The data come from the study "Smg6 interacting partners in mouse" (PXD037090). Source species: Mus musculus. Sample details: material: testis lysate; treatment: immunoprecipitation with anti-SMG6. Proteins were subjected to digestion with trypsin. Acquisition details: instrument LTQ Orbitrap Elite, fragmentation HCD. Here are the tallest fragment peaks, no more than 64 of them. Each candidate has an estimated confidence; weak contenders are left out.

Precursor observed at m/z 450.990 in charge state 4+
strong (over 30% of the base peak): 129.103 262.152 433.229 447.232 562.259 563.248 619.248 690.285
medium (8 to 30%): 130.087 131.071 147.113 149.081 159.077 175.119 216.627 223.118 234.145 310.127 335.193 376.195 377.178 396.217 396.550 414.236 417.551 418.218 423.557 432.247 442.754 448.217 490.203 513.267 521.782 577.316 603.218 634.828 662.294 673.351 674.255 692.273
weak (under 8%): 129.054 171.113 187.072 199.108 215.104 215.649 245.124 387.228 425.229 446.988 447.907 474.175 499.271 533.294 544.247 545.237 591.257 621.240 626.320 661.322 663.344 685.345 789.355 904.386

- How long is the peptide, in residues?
  Length: 15 residues.

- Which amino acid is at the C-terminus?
  Lysine (K)

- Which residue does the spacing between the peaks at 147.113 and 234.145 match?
  The gap equals 87.032 and corresponds to serine (S), which has a residue mass of 87.032.

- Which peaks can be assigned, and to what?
  y(1) +K 147.113
y(2) +S 234.145
y(3) +T 335.193
y(4) +P 432.247
y(4)++ 216.627
y(5) +T 533.294
b(8)++ 513.267
b(9)++ +K 577.316
b(10)++ +D 634.828
b(10)+++ 423.557
y(1)-H2O 129.103
y(1)-NH3 130.087
y(4)-H2O 414.236
b(10)-NH3++ 626.320

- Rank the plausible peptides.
  NERPPRFQKDTPTSK
Estimated confidence: secure, 99%

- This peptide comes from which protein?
  Tudor domain-containing protein 3 (Tdrd3, Q91W18), residues 423 to 437.

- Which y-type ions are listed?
  y1, y2, y3, y4 and y5.